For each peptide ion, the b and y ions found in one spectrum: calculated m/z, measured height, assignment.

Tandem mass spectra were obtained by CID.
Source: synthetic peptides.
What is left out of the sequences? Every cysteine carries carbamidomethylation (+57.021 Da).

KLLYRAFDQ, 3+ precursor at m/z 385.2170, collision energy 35
147.076 [0.096] y1
178.139 [0.001] b3²⁺
242.186 [0.017] b2
259.670 [0.008] b4²⁺
262.103 [0.054] y2
337.721 [0.087] b5²⁺
355.270 [0.059] b3
400.190 [0.014] y6²⁺
409.172 [0.013] y3
446.774 [0.585] b7²⁺
456.732 [0.017] y7²⁺
480.209 [0.012] y4
504.287 [1.000] b8²⁺
513.274 [0.540] y8²⁺
518.334 [0.006] b4
636.310 [0.004] y5
799.373 [0.001] y6

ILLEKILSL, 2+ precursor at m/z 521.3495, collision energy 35
219.134 [0.123] y2
227.175 [0.340] b2
287.202 [0.001] y5²⁺
299.202 [0.001] b5²⁺
332.218 [0.017] y3
340.259 [0.062] b3
351.723 [0.001] y6²⁺
408.265 [0.107] y7²⁺
412.286 [0.003] b7²⁺
445.302 [0.014] y4
455.802 [0.027] b8²⁺
464.808 [0.030] y8²⁺
469.302 [0.044] b4
573.397 [0.078] y5
597.397 [0.026] b5
702.440 [0.212] y6
710.481 [0.048] b6
815.524 [1.000] y7
823.565 [0.234] b7
910.597 [0.064] b8
928.608 [0.048] y8

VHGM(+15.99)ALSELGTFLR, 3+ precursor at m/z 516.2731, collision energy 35
175.119 [0.009] y1
218.139 [0.001] y3²⁺
221.099 [0.001] b4²⁺
237.135 [0.011] b2
256.618 [0.002] b5²⁺
268.663 [0.005] y4²⁺
288.203 [0.071] y2
294.156 [0.002] b3
297.174 [0.004] y5²⁺
313.160 [0.070] b6²⁺
353.716 [0.034] y6²⁺
356.676 [0.052] b7²⁺
418.237 [0.013] y7²⁺
421.197 [0.214] b8²⁺
435.271 [0.077] y3
441.191 [0.005] b4
461.753 [0.031] y8²⁺
477.739 [1.000] b9²⁺
506.250 [0.114] b10²⁺
512.229 [0.001] b5
518.295 [0.001] y9²⁺
536.319 [0.109] y4
553.814 [0.001] y10²⁺
556.774 [0.087] b11²⁺
593.341 [0.524] y5
625.313 [0.101] b6
627.332 [0.003] y11²⁺
630.308 [0.036] b12²⁺
655.842 [0.003] y12²⁺
686.850 [0.069] b13²⁺
706.425 [0.047] y6
712.345 [0.045] b7
835.467 [0.009] y7
841.387 [0.233] b8
922.499 [0.024] y8
954.471 [0.014] b9
1011.493 [0.003] b10
1259.609 [0.001] b12

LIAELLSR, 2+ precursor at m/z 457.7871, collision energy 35
175.119 [0.012] y1
227.175 [0.244] b2
262.151 [0.083] y2
298.213 [0.045] b3
309.184 [0.001] y5²⁺
344.703 [0.015] y6²⁺
375.235 [0.090] y3
401.245 [0.012] y7²⁺
427.255 [0.060] b4
488.319 [0.077] y4
540.339 [0.063] b5
617.362 [0.092] y5
653.423 [0.068] b6
688.399 [1.000] y6
740.455 [0.013] b7
801.483 [0.020] y7

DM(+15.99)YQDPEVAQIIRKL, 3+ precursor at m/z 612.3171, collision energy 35
260.197 [0.003] y2
263.070 [0.076] b2
265.195 [0.001] y4²⁺
321.737 [0.002] y5²⁺
385.766 [0.003] y6²⁺
416.298 [0.006] y3
421.285 [0.008] y7²⁺
426.133 [0.034] b3
470.819 [0.008] y8²⁺
529.382 [0.011] y4
535.340 [0.003] y9²⁺
554.192 [0.020] b4
583.866 [0.217] y10²⁺
641.380 [0.191] y11²⁺
642.466 [0.020] y5
669.218 [0.022] b5
705.409 [0.286] y12²⁺
766.271 [0.001] b6
770.525 [0.015] y6
786.941 [1.000] y13²⁺
841.562 [0.004] y7
852.425 [0.010] b14²⁺
860.459 [0.002] y14²⁺
895.314 [0.003] b7
940.630 [0.002] y8
994.382 [0.004] b8
1065.419 [0.001] b9
1166.726 [0.005] y10
1193.478 [0.001] b10
1281.753 [0.001] y11
1306.562 [0.001] b11
1419.646 [0.001] b12

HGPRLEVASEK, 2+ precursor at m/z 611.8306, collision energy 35
195.088 [0.138] b2
267.150 [0.010] y5²⁺
276.155 [0.106] y2
281.166 [0.013] b5²⁺
292.140 [0.014] b3
331.671 [0.022] y6²⁺
345.688 [0.158] b6²⁺
363.187 [0.358] y3
395.222 [0.123] b7²⁺
430.741 [0.500] b8²⁺
434.225 [0.251] y4
448.242 [0.075] b4
474.257 [0.574] b9²⁺
533.293 [0.522] y5
538.778 [0.708] b10²⁺
543.301 [0.429] y10²⁺
561.326 [0.089] b5
662.336 [0.109] y6
690.368 [0.742] b6
775.420 [0.101] y7
789.437 [0.573] b7
860.474 [0.977] b8
931.521 [0.055] y8
947.506 [0.284] b9
1028.573 [0.237] y9
1076.548 [1.000] b10
1085.595 [0.238] y10

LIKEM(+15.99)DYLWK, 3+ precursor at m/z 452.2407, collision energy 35
147.113 [0.011] y1
167.100 [0.001] y2²⁺
223.642 [0.002] y3²⁺
227.175 [0.087] b2
305.173 [0.010] y4²⁺
316.178 [0.013] b5²⁺
333.192 [0.035] y2
355.270 [0.001] b3
362.687 [0.002] y5²⁺
373.691 [0.042] b6²⁺
436.205 [0.010] y6²⁺
446.276 [0.085] y3
455.223 [0.001] b7²⁺
484.313 [0.005] b4
500.726 [0.009] y7²⁺
511.765 [0.008] b8²⁺
604.805 [0.009] b9²⁺
609.340 [0.058] y4
621.315 [1.000] y9²⁺
631.348 [0.004] b5
724.366 [0.023] y5
746.375 [0.015] b6
871.402 [0.003] y6
909.439 [0.010] b7
1000.444 [0.024] y7
1022.523 [0.010] b8

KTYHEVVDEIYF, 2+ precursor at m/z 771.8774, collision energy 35
329.150 [0.129] y2
379.695 [0.001] b6²⁺
393.213 [0.003] b3
429.229 [0.003] b7²⁺
442.234 [0.006] y3
486.743 [0.015] b8²⁺
530.272 [0.035] b4
551.264 [0.096] b9²⁺
571.276 [0.017] y4
575.774 [0.004] y9²⁺
607.806 [0.360] b10²⁺
657.306 [0.004] y10²⁺
659.315 [0.020] b5
686.303 [0.010] y5
689.338 [1.000] b11²⁺
707.830 [0.017] y11²⁺
758.383 [0.054] b6
785.372 [0.009] y6
857.452 [0.082] b7
884.440 [0.006] y7
972.479 [0.054] b8
1013.483 [0.011] y8
1101.521 [0.058] b9
1150.542 [0.009] y9
1214.605 [0.342] b10
1313.605 [0.004] y10
1377.668 [0.005] b11
1414.652 [0.008] y11

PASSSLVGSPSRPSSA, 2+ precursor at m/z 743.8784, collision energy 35
256.129 [0.025] b3
264.119 [0.002] y3
343.161 [0.024] b4
361.172 [0.088] y4
423.209 [0.001] y9²⁺
430.193 [0.017] b5
517.273 [0.040] y5
529.285 [0.004] y11²⁺
543.277 [0.109] b6
604.305 [0.021] y6
612.323 [0.018] b13²⁺
616.318 [0.003] y13²⁺
642.346 [0.186] b7
655.839 [0.035] b14²⁺
659.833 [0.010] y14²⁺
695.352 [0.001] y15²⁺
699.355 [0.092] b15²⁺
699.367 [0.092] b8
701.358 [0.486] y7
786.399 [0.087] b9
788.390 [0.216] y8
845.411 [1.000] y9
883.452 [0.005] b10
944.480 [0.436] y10
970.484 [0.016] b11
1057.564 [0.101] y11
1126.585 [0.228] b12
1144.596 [0.050] y12
1231.628 [0.030] y13
1310.670 [0.001] b14
1318.660 [0.059] y14
1389.697 [0.009] y15

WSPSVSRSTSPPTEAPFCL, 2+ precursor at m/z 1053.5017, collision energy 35
292.133 [0.001] y2
371.171 [0.003] b3
439.201 [0.009] y3
458.203 [0.004] b4
536.254 [0.300] y4
538.262 [0.020] b10²⁺
557.272 [0.010] b5
607.291 [0.165] y5
635.315 [0.003] b12²⁺
644.304 [0.003] b6
736.333 [0.019] y6
750.360 [0.008] b14²⁺
775.369 [0.003] y14²⁺
785.878 [0.025] b15²⁺
800.405 [0.051] b7
834.405 [0.018] b16²⁺
837.381 [0.014] y7
868.420 [0.006] y16²⁺
887.437 [0.030] b8
907.939 [0.122] b17²⁺
916.946 [0.778] y17²⁺
934.434 [0.053] y8
960.462 [0.033] y18²⁺
987.954 [0.248] b18²⁺
988.485 [0.248] b9
1031.487 [1.000] y9
1075.517 [0.649] b10
1118.519 [0.090] y10
1172.569 [0.014] b11
1219.566 [0.011] y11
1269.622 [0.011] b12
1306.598 [0.027] y12
1370.670 [0.056] b13
1462.699 [0.024] y13
1499.713 [0.178] b14
1549.732 [0.074] y14
1570.750 [0.420] b15
1648.800 [0.010] y15
1667.802 [0.002] b16
1735.832 [0.006] y16
1814.871 [0.013] b17
1832.885 [0.008] y17

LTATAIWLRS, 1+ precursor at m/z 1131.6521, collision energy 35
375.235 [0.020] y3
387.224 [0.002] b4
458.261 [0.048] b5
561.314 [0.057] y4
571.345 [0.067] b6
674.398 [0.049] y5
745.436 [0.080] y6
757.424 [0.135] b7
846.483 [0.035] y7
870.508 [0.131] b8
917.520 [0.069] y8
1018.568 [0.036] y9
1026.609 [1.000] b9

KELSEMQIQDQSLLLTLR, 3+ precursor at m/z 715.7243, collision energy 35
258.145 [0.022] b2
288.203 [0.172] y2
294.155 [0.010] b5²⁺
308.213 [0.010] y5²⁺
359.676 [0.011] b6²⁺
364.755 [0.009] y6²⁺
371.229 [0.106] b3
389.251 [0.687] y3
408.271 [0.011] y7²⁺
423.705 [0.041] b7²⁺
458.261 [0.076] b4
472.300 [0.060] y8²⁺
480.247 [0.094] b8²⁺
502.335 [0.927] y4
529.814 [0.063] y9²⁺
544.276 [0.185] b9²⁺
587.304 [0.195] b5
593.843 [0.185] y10²⁺
601.790 [0.121] b10²⁺
615.419 [1.000] y5
650.385 [0.237] y11²⁺
665.819 [0.367] b11²⁺
709.335 [0.036] b12²⁺
718.344 [0.016] b6
728.503 [0.502] y6
765.877 [0.496] b13²⁺
779.935 [0.059] y13²⁺
815.535 [0.578] y7
822.419 [0.722] b14²⁺
844.456 [0.036] y14²⁺
846.403 [0.462] b7
878.961 [0.710] b15²⁺
887.972 [0.037] y15²⁺
929.485 [0.315] b16²⁺
943.594 [0.230] y8
944.514 [0.110] y16²⁺
959.487 [0.352] b8
986.027 [0.129] b17²⁺
1009.035 [0.019] y17²⁺
1058.620 [0.351] y9
1087.545 [0.149] b9
1186.679 [0.134] y10
1202.572 [0.066] b10
1299.763 [0.028] y11
1330.631 [0.013] b11
1417.663 [0.014] b12
1530.747 [0.002] b13
1643.831 [0.002] b14

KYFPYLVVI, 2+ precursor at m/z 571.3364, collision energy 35
231.170 [0.176] y2
292.166 [0.007] b2
330.239 [0.027] y3
350.179 [0.001] b5²⁺
406.721 [0.013] b6²⁺
439.234 [0.108] b3
443.323 [0.012] y4
456.255 [0.277] b7²⁺
505.789 [1.000] b8²⁺
536.287 [0.008] b4
606.386 [0.006] y5
699.350 [0.016] b5
703.439 [0.088] y6
812.434 [0.103] b6
850.507 [0.010] y7
911.503 [0.517] b7
1010.571 [0.217] b8
1013.571 [0.002] y8